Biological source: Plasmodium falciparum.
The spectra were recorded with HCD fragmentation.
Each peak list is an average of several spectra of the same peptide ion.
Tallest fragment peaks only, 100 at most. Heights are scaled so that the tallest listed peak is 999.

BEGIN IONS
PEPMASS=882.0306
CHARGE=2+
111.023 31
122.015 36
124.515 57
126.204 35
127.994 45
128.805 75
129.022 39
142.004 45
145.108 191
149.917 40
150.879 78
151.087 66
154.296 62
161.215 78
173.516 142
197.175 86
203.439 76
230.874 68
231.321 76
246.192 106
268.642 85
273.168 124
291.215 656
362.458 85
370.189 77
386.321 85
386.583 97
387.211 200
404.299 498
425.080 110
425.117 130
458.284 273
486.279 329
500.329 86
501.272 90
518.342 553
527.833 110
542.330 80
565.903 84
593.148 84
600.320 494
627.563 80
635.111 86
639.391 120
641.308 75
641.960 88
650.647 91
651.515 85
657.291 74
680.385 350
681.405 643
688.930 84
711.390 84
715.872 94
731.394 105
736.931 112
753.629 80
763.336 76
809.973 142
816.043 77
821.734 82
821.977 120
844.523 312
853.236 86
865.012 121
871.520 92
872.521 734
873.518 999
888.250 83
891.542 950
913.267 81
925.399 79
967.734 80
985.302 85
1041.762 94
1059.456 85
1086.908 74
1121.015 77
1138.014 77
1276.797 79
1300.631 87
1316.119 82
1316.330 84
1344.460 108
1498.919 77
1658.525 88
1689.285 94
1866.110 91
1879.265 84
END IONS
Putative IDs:
#1 [+144.1021]-QNVNK[+144.1021]PIYNLK[+144.1021] 0.99
Modifications: an iTRAQ 4-plex tag on the N-terminus, an iTRAQ 4-plex tag on K5 and an iTRAQ 4-plex tag on K11
Molecular formula: C72[13C]9H135N20[15N]3O20
Monoisotopic mass: 1762.0467 Da
Matched intensity: 57%
Matched peaks: y(1) 291.22 | y(2) 404.30 | y(3) 518.34 | y(4) 681.41 | y(6) 891.54 | y(8)²⁺ 639.39 | y(9)²⁺ 688.93 | b(1) 273.17 | b(2) 387.21 | b(3) 486.28 | b(4) 600.32 | b(5) 872.52 | b(9)²⁺ 680.39 | b(10)²⁺ 736.93 | y(3)-H2O 500.33 | a(3) 458.28 | a(5) 844.52 | parent-NH3²⁺ 873.52 | whole tag 145.11